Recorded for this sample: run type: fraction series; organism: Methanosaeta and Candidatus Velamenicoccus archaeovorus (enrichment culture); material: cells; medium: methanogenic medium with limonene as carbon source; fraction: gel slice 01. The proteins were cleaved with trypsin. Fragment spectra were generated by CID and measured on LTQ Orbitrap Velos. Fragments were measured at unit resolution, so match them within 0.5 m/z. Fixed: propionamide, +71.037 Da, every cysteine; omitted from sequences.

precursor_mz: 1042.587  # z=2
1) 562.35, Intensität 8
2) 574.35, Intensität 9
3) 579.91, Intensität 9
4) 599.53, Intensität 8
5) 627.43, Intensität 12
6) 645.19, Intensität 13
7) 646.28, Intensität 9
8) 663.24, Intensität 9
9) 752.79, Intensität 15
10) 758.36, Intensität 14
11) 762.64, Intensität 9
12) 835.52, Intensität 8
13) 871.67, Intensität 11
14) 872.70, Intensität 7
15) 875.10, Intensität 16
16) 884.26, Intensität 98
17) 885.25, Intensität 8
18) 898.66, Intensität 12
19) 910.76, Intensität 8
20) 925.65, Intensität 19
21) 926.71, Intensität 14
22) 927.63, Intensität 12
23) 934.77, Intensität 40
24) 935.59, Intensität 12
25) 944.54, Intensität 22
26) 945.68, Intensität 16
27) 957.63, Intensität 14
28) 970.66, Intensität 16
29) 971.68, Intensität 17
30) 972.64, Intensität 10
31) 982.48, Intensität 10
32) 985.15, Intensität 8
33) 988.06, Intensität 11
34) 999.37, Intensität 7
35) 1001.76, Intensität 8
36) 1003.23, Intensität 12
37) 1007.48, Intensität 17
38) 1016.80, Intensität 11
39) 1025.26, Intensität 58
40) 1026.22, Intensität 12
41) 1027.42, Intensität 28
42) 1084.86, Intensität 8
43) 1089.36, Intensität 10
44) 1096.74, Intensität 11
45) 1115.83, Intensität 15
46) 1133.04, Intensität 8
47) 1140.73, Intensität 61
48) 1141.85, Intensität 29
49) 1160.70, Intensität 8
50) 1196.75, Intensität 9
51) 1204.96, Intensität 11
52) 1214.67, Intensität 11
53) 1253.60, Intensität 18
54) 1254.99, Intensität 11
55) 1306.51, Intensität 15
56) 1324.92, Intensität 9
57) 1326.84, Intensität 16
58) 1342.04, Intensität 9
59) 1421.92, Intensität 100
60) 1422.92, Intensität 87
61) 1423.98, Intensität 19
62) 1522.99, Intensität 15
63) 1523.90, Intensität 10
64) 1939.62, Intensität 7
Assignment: TDTPFTPAIGIVIALNEALK 99%
Share of listed intensity explained: 53%
Cleavages seen: 12 of 19
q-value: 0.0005
Observed mass: 2083.159 Da
Residues whose order the peaks leave open: T1-D2, G10-I11, A14-L15, N16-K20
Fragment assignments:
- y5, 574.35
- y7, 758.36
- y8, 871.67
- y9, 970.66
- y11, 1140.73
- y12++, 627.43
- y13, 1324.92
- y14, 1421.92
- y15, 1522.99
- y16++, 835.52
- y17++, 884.26
- y18++, 934.77
- b5, 562.35
- b9, 944.54
- b13, 1326.84
- y17-H2O++, 875.10
- b6 or y13++, 663.24
- y8 13C, 872.70
- b9 13C, 945.68
- y11 13C, 1141.85
- y14 13C, 1422.92
- y15 13C, 1523.90